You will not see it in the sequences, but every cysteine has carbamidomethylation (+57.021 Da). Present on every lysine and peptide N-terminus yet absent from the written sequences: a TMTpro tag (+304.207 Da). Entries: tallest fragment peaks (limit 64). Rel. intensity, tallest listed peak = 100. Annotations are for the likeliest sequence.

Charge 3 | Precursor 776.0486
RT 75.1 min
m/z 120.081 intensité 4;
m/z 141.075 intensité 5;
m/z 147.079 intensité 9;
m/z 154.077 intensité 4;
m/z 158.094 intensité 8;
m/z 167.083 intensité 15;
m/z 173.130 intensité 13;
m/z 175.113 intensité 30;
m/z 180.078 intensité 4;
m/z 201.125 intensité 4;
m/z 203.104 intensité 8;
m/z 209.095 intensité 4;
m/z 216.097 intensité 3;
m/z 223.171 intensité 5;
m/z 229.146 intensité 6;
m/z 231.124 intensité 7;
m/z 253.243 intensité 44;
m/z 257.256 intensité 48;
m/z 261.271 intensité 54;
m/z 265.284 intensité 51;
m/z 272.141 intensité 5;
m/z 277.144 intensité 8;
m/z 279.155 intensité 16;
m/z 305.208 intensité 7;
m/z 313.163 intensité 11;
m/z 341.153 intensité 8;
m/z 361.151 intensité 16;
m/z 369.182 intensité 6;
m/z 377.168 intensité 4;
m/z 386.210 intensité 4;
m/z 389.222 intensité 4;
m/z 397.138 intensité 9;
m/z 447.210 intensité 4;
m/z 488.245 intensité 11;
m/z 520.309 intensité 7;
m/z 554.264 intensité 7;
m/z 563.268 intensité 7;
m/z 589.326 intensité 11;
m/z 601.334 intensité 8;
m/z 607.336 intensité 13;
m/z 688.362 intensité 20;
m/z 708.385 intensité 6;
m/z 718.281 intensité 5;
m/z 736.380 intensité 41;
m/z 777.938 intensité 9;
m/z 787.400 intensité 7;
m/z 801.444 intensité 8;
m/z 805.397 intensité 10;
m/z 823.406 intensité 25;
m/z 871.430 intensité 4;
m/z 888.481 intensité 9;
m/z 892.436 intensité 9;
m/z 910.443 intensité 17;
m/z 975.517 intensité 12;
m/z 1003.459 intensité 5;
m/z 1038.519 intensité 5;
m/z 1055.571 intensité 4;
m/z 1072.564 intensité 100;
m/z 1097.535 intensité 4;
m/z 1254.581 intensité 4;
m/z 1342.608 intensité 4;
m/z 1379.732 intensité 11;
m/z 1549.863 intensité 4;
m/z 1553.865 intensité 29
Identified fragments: 488.245 y4, 601.334 y5 +L, 688.362 y6 +S, 801.444 y7 +I, 888.481 y8 +S, 975.517 y9 +S, 1072.564 y10 +P, 520.309 b2 +TN, 607.336 b3 +S, 736.380 b4 +E, 823.406 b5 +S, 910.443 b6 +S, 1038.519 b7 +Q, 1254.581 b9 +SE, 158.094 y1-17, 589.326 b3-18, 805.397 b5-18, 892.436 b6-18, 708.385 a4
Likeliest peptide: TNSESSQSEPSSISLSEPR
Reliability: 0.99
Modifications: only the fixed ones; Calculated monoisotopic mass: 2325.1257 Da; Mass error: -0.7 ppm; Share of listed intensity explained: 39%; Bonds covered: 13 of 18; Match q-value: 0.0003; Measured neutral mass: 2325.124 Da; Residues whose order the peaks leave open: T1-N2, S8-E9, S16-R19

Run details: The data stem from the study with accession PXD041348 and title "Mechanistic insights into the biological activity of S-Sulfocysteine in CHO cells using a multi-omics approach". The sample analysed here came from Cricetulus griseus. Experimental condition: run type: fraction series; strain: CHO-K1 GS; material: cells; extract: tryptic peptides, high pH reversed-phase fraction; fraction: fraction 1. The protease here was trypsin. Instrument of acquisition: timsTOF Pro.